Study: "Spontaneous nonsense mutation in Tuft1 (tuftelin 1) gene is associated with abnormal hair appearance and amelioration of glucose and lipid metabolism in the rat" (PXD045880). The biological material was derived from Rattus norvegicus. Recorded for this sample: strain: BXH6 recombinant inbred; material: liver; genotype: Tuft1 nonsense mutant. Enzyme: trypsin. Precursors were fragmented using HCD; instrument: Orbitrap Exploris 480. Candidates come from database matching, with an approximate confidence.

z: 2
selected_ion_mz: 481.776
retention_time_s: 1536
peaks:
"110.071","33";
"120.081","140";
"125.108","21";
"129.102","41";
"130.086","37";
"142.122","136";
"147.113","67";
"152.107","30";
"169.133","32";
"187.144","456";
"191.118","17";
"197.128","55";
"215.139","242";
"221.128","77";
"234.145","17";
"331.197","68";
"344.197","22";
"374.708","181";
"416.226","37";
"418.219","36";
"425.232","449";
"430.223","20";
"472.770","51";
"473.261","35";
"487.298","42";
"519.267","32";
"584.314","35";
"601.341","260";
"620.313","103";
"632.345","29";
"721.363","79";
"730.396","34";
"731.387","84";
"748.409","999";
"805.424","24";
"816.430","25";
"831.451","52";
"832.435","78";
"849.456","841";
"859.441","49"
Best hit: ITFNRPSK, 99%
PTMs: none | Calculated monoisotopic mass: 961.5345 Da | Intensity explained: 88% | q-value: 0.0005 | Measured neutral mass: 961.537 Da
Annotation:
120.081 imm F
129.102 y(1)-H2O
130.086 y(1)-NH3
147.113 y(1)
187.144 a(2)
197.128 b(2)-H2O
215.139 b(2)
234.145 y(2)
331.197 y(3)
344.197 b(3)-H2O
374.708 y(6) 2+
416.226 y(7)-H2O 2+
418.219 FNR internal
425.232 y(7) 2+
472.770 precursor-H2O 2+
473.261 precursor-NH3 2+
487.298 y(4)
519.267 TFNR internal
584.314 y(5)-NH3
601.341 y(5)
632.345 b(5)
730.396 y(6)-H2O
731.387 y(6)-NH3
748.409 y(6)
816.430 b(7)
831.451 y(7)-H2O
832.435 y(7)-NH3
849.456 y(7)